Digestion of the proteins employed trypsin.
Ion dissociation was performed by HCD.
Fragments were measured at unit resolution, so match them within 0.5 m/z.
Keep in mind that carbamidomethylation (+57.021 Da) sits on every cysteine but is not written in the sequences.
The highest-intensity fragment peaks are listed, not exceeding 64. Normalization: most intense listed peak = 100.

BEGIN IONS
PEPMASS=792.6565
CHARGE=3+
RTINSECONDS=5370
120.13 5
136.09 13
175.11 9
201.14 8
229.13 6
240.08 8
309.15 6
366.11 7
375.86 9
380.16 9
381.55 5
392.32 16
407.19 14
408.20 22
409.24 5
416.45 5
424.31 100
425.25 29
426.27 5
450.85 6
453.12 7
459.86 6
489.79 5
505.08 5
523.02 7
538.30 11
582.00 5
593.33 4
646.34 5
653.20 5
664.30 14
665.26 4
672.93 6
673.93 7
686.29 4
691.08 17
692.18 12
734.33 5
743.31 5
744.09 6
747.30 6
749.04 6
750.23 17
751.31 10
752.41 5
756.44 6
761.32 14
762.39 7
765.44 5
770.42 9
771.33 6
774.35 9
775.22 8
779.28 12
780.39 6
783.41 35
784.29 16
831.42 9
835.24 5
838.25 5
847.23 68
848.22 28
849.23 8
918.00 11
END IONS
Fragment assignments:
  136.09 imm. Y
  175.11 y1
  229.13 a2
  240.08 b2-NH3
  375.86 y6(2+)
  424.31 y7(2+)
  538.30 y9(2+)
  593.33 b6-H2O
  653.20 y5
  664.30 b7-H2O
  750.23 y6
  847.23 y7
  848.22 y7 isotope
Shortlist:
1. QQSVPAASSYDS[Phospho]PMPPSM[Oxidation]EDR | 40%
2. QQSVPAASSY[Phospho]DSPMPPSM[Oxidation]EDR | 20%
3. QQSVPAASS[Phospho]YDSPMPPSM[Oxidation]EDR | 20%
The doubt is over which residue is modified.